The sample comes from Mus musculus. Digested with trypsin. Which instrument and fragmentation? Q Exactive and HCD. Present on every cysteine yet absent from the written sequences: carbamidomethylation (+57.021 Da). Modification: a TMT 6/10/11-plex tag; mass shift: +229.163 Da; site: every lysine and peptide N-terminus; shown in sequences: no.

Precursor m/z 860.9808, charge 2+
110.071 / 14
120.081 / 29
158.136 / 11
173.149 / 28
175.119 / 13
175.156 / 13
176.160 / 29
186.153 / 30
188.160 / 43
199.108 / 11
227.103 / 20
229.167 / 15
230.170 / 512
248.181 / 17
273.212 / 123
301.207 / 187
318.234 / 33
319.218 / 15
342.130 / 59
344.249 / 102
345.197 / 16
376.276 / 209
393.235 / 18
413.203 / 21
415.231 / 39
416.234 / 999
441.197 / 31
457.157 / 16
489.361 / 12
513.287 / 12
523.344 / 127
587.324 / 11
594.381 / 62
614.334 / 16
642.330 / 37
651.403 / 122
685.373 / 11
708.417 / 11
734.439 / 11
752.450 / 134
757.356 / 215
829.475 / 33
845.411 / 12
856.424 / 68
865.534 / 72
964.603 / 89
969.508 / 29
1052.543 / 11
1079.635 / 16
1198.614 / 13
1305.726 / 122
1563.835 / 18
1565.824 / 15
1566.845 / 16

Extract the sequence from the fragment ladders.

Neutral precursor mass: 1719.947 Da, from m/z 860.9808 at charge 2+.

y series, C-terminal end first, starting from the mass of water plus a proton (19.018):
y1 376.276: +357.258 = K(+229.16)
y2 523.344: +147.068 = F
y3 594.381: +71.037 = A
y4 651.403: +57.022 = G
y5 752.450: +101.047 = T
y6 865.534: +113.084 = L/I
y7 964.603: +99.069 = V
y8 1079.635: +115.032 = D
y10 1305.726: +226.091 = perhaps E + P (order unknown)
MH+ exceeds the last y ion by 415.23, corresponding to perhaps W, or A + D, or E + G, after taking off the terminal +229.16 (order unknown)

The b series goes from the N-terminus, and its starting value is a proton (1.007):
b1 301.207: +300.200 = A with the terminal +229.16
b2 416.234: +115.027 = D
b3 513.287: +97.053 = P
b4 642.330: +129.043 = E
b5 757.356: +115.026 = D
b6 856.424: +99.068 = V
b7 969.508: +113.084 = L/I
b? 1198.614: +229.106 = perhaps Q + T (order unknown)
End of the b ladder to MH+ - H2O: 504.33 = perhaps F + K(+229.16) (order unknown)

The peptide that matches is ADPEDVITGAFK, with a calculated mass of 1719.945 Da. The ladders do not distinguish L from I.

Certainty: near certain, 99%
Annotation:
  376.276 y1
  523.344 y2
  594.381 y3
  651.403 y4
  752.450 y5
  865.534 y6
  964.603 y7
  1079.635 y8
  1305.726 y10
  301.207 b1
  416.234 b2
  513.287 b3
  642.330 b4
  757.356 b5
  856.424 b6
  969.508 b7
  1198.614 b10
  734.439 y5-H2O
  1052.543 b8-H2O
  273.212 a1
  614.334 a4
  199.108 int. PE-CO
  227.103 int. PE
  342.130 int. DPE
  441.197 int. PEDV
  457.157 int. DPED
  120.081 immonium F
  230.170 intact tag